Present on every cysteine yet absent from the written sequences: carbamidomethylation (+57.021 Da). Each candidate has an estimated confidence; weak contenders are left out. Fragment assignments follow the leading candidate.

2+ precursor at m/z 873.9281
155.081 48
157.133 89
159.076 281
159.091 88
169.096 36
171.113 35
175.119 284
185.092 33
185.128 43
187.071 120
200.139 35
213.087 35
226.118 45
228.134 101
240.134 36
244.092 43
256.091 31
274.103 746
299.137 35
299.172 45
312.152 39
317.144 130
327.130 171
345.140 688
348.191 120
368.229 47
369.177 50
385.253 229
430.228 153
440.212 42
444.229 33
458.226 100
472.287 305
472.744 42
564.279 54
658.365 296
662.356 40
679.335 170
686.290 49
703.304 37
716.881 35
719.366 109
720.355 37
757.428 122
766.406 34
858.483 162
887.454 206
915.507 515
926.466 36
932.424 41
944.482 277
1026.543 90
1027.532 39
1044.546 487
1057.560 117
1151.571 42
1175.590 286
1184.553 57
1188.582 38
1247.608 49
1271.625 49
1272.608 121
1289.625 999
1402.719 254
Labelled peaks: {"y1": 175.119, "y3": 385.253, "y4": 472.287, "y5": 658.365, "y6": 757.428, "y7": 858.483, "y8": 915.507, "y9": 1044.546, "y10": 1175.590, "y11": 1289.625, "y12": 1402.719, "b2": 159.076, "b3": 274.103, "b4": 345.140, "b5": 458.226, "b7": 703.304, "y3-NH3": 368.229, "y9-H2O": 1026.543, "y9-NH3": 1027.532, "y11-H2O": 1271.625, "y11-NH3": 1272.608, "b3-H2O": 256.091, "b4-H2O": 327.130, "b5-H2O": 440.212, "a4": 317.144, "a5": 430.228, "int AI-CO": 157.133, "int SP": 185.092, "int AI": 185.128, "int AD": 187.071, "int IN-CO": 200.139, "int IN": 228.134, "int AIN": 299.172, "imm(W)": 159.091}
Best hit: SADAINMEGTVWSPLR (0.99)
PTMs: none; Share of listed intensity explained: 78%; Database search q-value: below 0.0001; Residues the ladder does not order: S1-A2, P14-L15

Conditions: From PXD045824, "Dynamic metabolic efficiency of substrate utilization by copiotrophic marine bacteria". The study's record names Alteromonas macleodii and Ruegeria pomeroyi DSS-3. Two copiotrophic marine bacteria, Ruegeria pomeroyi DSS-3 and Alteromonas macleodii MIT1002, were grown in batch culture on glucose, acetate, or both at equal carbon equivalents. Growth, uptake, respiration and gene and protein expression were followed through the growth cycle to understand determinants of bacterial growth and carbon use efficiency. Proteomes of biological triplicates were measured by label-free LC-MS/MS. Sample details: strain: DSS-3; material: cells; medium: acetate. The digesting enzyme was trypsin. Acquisition was done on Orbitrap Fusion.